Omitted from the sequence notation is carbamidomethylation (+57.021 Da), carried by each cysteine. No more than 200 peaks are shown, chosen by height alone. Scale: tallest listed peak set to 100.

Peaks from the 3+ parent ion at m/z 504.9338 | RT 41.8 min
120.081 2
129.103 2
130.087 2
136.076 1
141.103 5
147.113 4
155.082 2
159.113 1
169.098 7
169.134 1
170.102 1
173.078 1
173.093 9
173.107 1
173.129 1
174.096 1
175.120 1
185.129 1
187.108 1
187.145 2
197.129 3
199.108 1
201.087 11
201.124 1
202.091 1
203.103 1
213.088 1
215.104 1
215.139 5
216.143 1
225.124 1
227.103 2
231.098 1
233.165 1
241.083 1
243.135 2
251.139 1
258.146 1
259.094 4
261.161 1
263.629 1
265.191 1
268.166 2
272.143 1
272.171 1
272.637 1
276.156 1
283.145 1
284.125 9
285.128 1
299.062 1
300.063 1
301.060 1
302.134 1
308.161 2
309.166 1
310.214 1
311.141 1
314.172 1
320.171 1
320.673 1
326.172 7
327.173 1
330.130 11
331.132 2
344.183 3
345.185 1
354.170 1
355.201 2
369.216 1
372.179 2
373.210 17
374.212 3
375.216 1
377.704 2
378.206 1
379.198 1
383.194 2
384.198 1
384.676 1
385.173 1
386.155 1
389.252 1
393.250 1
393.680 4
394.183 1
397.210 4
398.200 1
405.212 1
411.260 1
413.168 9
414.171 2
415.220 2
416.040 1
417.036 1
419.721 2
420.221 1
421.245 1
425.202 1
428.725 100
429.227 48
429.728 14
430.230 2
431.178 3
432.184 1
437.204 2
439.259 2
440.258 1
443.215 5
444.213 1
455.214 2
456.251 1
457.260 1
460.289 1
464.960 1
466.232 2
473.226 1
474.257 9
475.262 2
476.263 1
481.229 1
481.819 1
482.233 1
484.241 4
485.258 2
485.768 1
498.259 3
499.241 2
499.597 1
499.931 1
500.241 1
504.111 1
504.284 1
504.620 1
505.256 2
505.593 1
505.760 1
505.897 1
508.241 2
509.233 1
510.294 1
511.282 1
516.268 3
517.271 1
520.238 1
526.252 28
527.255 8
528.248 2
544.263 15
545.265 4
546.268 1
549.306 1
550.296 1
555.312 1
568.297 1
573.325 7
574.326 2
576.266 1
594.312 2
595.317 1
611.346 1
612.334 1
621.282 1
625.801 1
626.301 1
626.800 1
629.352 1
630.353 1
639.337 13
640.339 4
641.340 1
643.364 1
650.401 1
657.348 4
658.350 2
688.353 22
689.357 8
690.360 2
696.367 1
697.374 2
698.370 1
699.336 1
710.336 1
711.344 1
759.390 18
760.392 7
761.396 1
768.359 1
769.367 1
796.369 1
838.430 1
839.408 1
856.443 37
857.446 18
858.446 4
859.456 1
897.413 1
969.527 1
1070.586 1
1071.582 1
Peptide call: AEEITIPADVTPEK
Certainty: 0.99
Modifications: none; Elemental formula: C66H109N15O25; Calculated mass: 1511.7719 Da; Precursor mass error: +5.1 ppm; Matched intensity: 82%; Backbone bonds with an ion: 12 of 13; Protein's organism: Homo sapiens; Precursor neutral mass: 1511.780 Da
Fragment matches:
| m/z | ion |
|---|---|
| 129.103 | y1-H2O |
| 130.087 | y1-NH3 |
| 141.103 | internal PA-CO |
| 147.113 | y1 |
| 169.098 | internal PA |
| 170.102 | internal PA isotope |
| 173.093 | a2 |
| 173.129 | internal VT-CO |
| 174.096 | a2 isotope |
| 187.108 | y3++ |
| 187.145 | internal IT-CO |
| 197.129 | internal IT-H2O |
| 199.108 | internal TP |
| 201.087 | b2 |
| 201.124 | internal VT |
| 202.091 | b2 isotope |
| 215.104 | internal DV |
| 215.139 | internal IT |
| 216.143 | internal IT isotope |
| 225.124 | internal EI-H2O |
| 227.103 | internal PE |
| 231.098 | internal EE-CO |
| 241.083 | internal EE-H2O |
| 243.135 | internal EI |
| 258.146 | y2-H2O |
| 259.094 | internal EE |
| 276.156 | y2 |
| 284.125 | internal PAD |
| 285.128 | internal PAD isotope |
| 302.134 | a3 |
| 326.172 | internal EIT-H2O |
| 327.173 | internal EIT-H2O isotope |
| 330.130 | b3 |
| 331.132 | b3 isotope |
| 344.183 | internal EIT |
| 345.185 | internal EIT isotope |
| 354.170 | internal EEI-H2O |
| 355.201 | y3-H2O |
| 372.179 | internal EEI |
| 373.210 | y3 |
| 374.212 | y3 isotope |
| 375.216 | y3 2nd isotope |
| 383.194 | internal PADV |
| 384.198 | internal PADV isotope |
| 397.210 | internal IPAD |
| 415.220 | a4 |
| 419.721 | y8-H2O++ |
| 420.221 | y8-H2O++ isotope |
| 425.202 | b4-H2O |
| 428.725 | y8++ |
| 429.227 | y8++ isotope |
| 429.728 | y8++ 2nd isotope |
| 430.230 | y8++ 3rd isotope |
| 443.215 | b4 |
| 456.251 | y4-H2O |
| 473.226 | internal EEIT |
| 474.257 | y4 |
| 475.262 | y4 isotope |
| 476.263 | y4 2nd isotope |
| 484.241 | internal PADVT |
| 516.268 | a5 |
| 517.271 | a5 isotope |
| 526.252 | b5-H2O |
| 527.255 | b5-H2O isotope |
| 544.263 | b5 |
| 545.265 | b5 isotope |
| 546.268 | b5 2nd isotope |
| 555.312 | y5-H2O |
| 573.325 | y5 |
| 574.326 | y5 isotope |
| 629.352 | a6 |
| 630.353 | a6 isotope |
| 639.337 | b6-H2O |
| 640.339 | b6-H2O isotope |
| 641.340 | b6-H2O 2nd isotope |
| 657.348 | b6 |
| 658.350 | b6 isotope |
| 688.353 | y6 |
| 689.357 | y6 isotope |
| 690.360 | y6 2nd isotope |
| 759.390 | y7 |
| 760.392 | y7 isotope |
| 761.396 | y7 2nd isotope |
| 838.430 | y8-H2O |
| 856.443 | y8 |
| 857.446 | y8 isotope |
| 858.446 | y8 2nd isotope |
| 859.456 | y8 3rd isotope |
| 969.527 | y9 |

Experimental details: Sample origin: Homo sapiens. The digest was prepared with trypsin. Fragmentation: HCD.